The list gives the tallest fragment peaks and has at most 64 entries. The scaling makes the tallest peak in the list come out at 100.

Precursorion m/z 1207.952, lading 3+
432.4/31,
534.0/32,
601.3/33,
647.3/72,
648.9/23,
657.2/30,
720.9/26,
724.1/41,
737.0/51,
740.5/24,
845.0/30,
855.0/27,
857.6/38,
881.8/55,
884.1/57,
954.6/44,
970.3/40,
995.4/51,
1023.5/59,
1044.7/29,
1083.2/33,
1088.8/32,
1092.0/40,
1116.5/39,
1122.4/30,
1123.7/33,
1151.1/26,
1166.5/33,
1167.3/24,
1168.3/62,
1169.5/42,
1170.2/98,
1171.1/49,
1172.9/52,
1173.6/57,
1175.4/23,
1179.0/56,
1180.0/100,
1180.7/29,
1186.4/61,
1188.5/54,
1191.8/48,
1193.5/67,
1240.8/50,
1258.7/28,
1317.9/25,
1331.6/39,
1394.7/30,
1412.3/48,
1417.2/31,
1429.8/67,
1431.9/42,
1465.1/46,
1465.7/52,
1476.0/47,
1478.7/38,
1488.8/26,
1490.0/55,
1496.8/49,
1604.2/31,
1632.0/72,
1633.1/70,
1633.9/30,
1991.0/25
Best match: ANLEAFTVDKDITLTNDKPATAIGVIGN(+0.98)FTDAER
Assignment confidence: 60%
Alternative assignments: ANLEAFTVDKDITLTN(+0.98)DKPATAIGVIGNFTDAER [10%]; another sequence or form [30%]
Neutral mass: 3620.834 Da
What each peak is, assuming the first: 1023.5 [y9] | 1180.0 [y11] | 1317.9 [b12] | 1331.6 [y25++] | 1465.1 [y14] | 1488.8 [y28++]

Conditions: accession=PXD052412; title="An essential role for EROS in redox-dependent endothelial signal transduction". In terms of species, the sample is from Homo sapiens. Sample details: strain: HUVEC; material: cells. Protease for the digest: trypsin. MS instrument: LTQ Orbitrap Elite | fragmentation: CID. Fragment tolerance: 0.5 m/z.